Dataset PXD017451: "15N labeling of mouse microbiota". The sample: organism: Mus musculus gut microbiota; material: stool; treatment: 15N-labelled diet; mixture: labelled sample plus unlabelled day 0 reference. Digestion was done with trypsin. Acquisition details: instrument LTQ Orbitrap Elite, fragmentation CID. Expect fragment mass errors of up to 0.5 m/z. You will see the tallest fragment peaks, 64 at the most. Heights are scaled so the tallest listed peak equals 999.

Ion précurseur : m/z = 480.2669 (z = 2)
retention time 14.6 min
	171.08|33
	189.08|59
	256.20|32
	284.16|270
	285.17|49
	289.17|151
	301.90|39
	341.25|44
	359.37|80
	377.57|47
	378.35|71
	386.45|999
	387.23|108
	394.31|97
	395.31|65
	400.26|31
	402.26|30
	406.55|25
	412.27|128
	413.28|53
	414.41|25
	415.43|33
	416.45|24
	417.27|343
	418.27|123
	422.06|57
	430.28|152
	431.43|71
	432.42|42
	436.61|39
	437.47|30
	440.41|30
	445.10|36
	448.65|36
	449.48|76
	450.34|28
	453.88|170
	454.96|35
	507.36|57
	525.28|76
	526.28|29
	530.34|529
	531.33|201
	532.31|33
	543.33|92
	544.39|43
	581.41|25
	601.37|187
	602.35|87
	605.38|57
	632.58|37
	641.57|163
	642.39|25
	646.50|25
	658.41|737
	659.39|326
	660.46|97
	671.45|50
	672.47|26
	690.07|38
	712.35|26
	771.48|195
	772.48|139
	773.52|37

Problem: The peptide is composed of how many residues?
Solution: Residues: 9.

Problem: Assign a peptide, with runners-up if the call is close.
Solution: STLGALQNR (99%)

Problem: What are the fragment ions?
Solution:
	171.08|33 [b2-H2O]
	189.08|59 [b2]
	256.20|32 [none]
	284.16|270 [b3-H2O]
	285.17|49 [none]
	289.17|151 [y2]
	301.90|39 [none]
	341.25|44 [b4-H2O]
	359.37|80 [b4]
	377.57|47 [none]
	378.35|71 [none]
	386.45|999 [y7 2+]
	387.23|108 [none]
	394.31|97 [none]
	395.31|65 [none]
	400.26|31 [y3-NH3]
	402.26|30 [a5]
	406.55|25 [none]
	412.27|128 [b5-H2O]
	413.28|53 [none]
	414.41|25 [none]
	415.43|33 [none]
	416.45|24 [none]
	417.27|343 [y3]
	418.27|123 [y3 isotope]
	422.06|57 [none]
	430.28|152 [b5]
	431.43|71 [none]
	432.42|42 [none]
	436.61|39 [none]
	437.47|30 [none]
	440.41|30 [none]
	445.10|36 [none]
	448.65|36 [none]
	449.48|76 [none]
	450.34|28 [none]
	453.88|170 [none]
	454.96|35 [none]
	507.36|57 [none]
	525.28|76 [b6-H2O]
	526.28|29 [b6-H2O isotope]
	530.34|529 [y4]
	531.33|201 [y4 isotope]
	532.31|33 [none]
	543.33|92 [b6]
	544.39|43 [b6 isotope]
	581.41|25 [none]
	601.37|187 [y5]
	602.35|87 [y5 isotope]
	605.38|57 [none]
	632.58|37 [none]
	641.57|163 [none]
	642.39|25 [none]
	646.50|25 [none]
	658.41|737 [y6]
	659.39|326 [y6 isotope]
	660.46|97 [none]
	671.45|50 [b7]
	672.47|26 [b7 isotope]
	690.07|38 [none]
	712.35|26 [none]
	771.48|195 [y7]
	772.48|139 [none]
	773.52|37 [none]

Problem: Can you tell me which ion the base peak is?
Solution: m/z 386.45 is y7 2+: the last 7 residues (LGALQNR), charge 2+.

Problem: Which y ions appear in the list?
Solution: y2, y3, y4, y5, y6 and y7.

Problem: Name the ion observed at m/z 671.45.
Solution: m/z 671.45 is due to b7, that is, the first 7 residues (STLGALQ), charge 1+.